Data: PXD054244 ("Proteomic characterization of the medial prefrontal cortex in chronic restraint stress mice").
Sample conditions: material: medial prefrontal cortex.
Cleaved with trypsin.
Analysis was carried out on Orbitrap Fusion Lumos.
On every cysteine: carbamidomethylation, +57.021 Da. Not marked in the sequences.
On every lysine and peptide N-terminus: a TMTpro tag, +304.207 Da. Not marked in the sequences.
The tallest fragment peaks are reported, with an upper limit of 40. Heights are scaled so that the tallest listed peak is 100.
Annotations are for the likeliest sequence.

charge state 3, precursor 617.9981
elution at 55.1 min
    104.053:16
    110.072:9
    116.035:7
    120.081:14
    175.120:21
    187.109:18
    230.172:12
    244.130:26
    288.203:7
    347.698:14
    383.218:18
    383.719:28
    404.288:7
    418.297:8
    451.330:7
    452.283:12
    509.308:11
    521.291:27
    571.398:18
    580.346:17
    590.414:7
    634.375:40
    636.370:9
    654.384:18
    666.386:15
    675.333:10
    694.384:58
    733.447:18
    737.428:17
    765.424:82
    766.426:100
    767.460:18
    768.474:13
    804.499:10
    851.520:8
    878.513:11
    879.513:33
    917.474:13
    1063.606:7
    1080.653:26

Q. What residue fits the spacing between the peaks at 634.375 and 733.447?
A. Gap: 99.072 | Match: valine (V) | Residue mass: 99.068

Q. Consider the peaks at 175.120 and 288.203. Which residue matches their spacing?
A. A residue mass of 113.084, that of leucine or isoleucine (L/I), matches the observed gap of 113.083.

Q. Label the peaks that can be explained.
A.
M immonium 104.05
y1 175.12
y2 288.20
b2 521.29
b3 634.38
y5 675.33
b4 733.45

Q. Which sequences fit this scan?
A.
  SELVAMLEEEELR, 99%

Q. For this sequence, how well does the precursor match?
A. Calculated m/z: 617.9946; error: +5.6 ppm.